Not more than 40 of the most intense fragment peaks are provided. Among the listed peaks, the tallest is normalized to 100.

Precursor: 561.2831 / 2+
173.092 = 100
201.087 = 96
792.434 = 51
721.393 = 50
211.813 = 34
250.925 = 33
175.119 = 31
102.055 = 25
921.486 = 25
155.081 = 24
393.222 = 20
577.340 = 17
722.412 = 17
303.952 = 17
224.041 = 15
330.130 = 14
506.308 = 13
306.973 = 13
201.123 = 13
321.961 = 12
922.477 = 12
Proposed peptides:
1. AEEAGSAIAFR (very high, 99%)
Mods: none
Elemental formula: C48H76N14O17
Calculated mass: 1120.5513 Da
Precursor mass error: +0.3 ppm
Share of listed intensity explained: 70%
Backbone bonds with an ion: 7 of 10
Source protein: Arginine-binding extracellular protein ArtP (artP, P54535)
Location: 211-221
Species: Bacillus subtilis
Order not shown by the fragments: A1-E2, G5-S6, A9-F10
What each peak is: {"175.12": "y1+", "393.22": "y3+", "506.31": "y4+", "577.34": "y5+", "721.39": "y7+", "792.43": "y8+", "921.49": "y9+", "201.09": "b2+", "330.13": "b3+", "173.09": "a2+", "102.06": "imm(E)"}

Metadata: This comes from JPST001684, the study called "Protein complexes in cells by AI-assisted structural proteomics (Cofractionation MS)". This sample is of Bacillus subtilis subsp. subtilis str. 168 origin. Sample conditions: strain: 168. Peptides were produced with trypsin as the protease. The peptides were measured on Q Exactive.